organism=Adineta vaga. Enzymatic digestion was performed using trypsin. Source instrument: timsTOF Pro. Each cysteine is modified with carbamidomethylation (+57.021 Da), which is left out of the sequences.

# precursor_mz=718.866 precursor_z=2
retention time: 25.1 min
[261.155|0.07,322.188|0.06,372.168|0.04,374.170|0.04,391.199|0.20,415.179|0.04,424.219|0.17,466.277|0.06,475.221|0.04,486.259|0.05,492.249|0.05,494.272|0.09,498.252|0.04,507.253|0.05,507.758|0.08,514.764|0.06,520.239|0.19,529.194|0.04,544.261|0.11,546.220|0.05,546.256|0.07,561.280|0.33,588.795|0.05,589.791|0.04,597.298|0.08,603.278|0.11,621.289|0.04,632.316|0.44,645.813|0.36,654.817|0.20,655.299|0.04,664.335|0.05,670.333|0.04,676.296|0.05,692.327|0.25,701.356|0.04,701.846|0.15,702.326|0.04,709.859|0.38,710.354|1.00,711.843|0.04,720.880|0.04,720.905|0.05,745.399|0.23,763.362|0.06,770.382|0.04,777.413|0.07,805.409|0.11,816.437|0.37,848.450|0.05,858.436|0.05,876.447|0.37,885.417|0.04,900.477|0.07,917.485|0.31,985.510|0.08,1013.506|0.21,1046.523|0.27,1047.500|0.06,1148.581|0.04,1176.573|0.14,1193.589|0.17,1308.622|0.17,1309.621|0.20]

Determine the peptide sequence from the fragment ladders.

For precursor m/z 718.866 and charge 2+: neutral mass 1435.717 Da.

The y ions, taken from the C-terminus, build up from water plus a proton (19.018):
y2 261.155: +242.137 = a gap (could be E + L/I, or K + N, in either order)
y3 424.219: +163.064 = Y
y4 561.280: +137.061 = H
y5 632.316: +71.036 = A
y6 745.399: +113.083 = L/I
y7 816.437: +71.038 = A
y8 917.485: +101.048 = T
y9 1046.523: +129.038 = E
y10 1193.589: +147.066 = F
y11 1308.622: +115.033 = D
From the last y ion to the intact peptide (MH+): 128.10 = K

Reading the b ions from the N-terminus, with a proton (1.007) as the start:
b? 391.199: +390.192 = an unresolved gap
b? 520.239: +129.040 = E
b? 621.289: +101.050 = T
b? 692.327: +71.038 = A
b? 805.409: +113.082 = L/I
b? 876.447: +71.038 = A
b? 1013.506: +137.059 = H
b? 1176.573: +163.067 = Y
Subtract the last b ion from the whole peptide (MH+, less water): 242.14 = a gap (could be E + L/I, or K + N, in either order)

So far the sequence reads KDFETALAHY[242.137 Da], with masses in place of the unread parts. Any L could be I.

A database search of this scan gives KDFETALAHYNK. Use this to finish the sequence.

242.137 = NK (calculated 242.138)
Whole peptide: calculated 1435.710 Da, measured 1435.717.

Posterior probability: 99%
Peak labels:
- 261.155: y2
- 322.188: internal LAH
- 372.168: internal AHY
- 374.170: b3-NH3
- 391.199: b3
- 424.219: y3
- 492.249: a4
- 498.252: b9-H2O 2+
- 507.253: b9 2+
- 514.764: y9-H2O 2+
- 520.239: b4
- 544.261: y4-NH3
- 561.280: y4
- 588.795: b10 2+
- 597.298: y10 2+
- 603.278: b5-H2O
- 621.289: b5
- 632.316: y5
- 645.813: b11 2+
- 654.817: y11 2+
- 664.335: a6
- 692.327: b6
- 709.859: precursor-H2O 2+
- 710.354: precursor-NH3 2+
- 745.399: y6
- 777.413: a7
- 805.409: b7
- 816.437: y7
- 848.450: a8
- 858.436: b8-H2O
- 876.447: b8
- 917.485: y8
- 985.510: a9
- 1013.506: b9
- 1046.523: y9
- 1148.581: a10
- 1176.573: b10
- 1193.589: y10
- 1308.622: y11
- 1309.621: y11 13C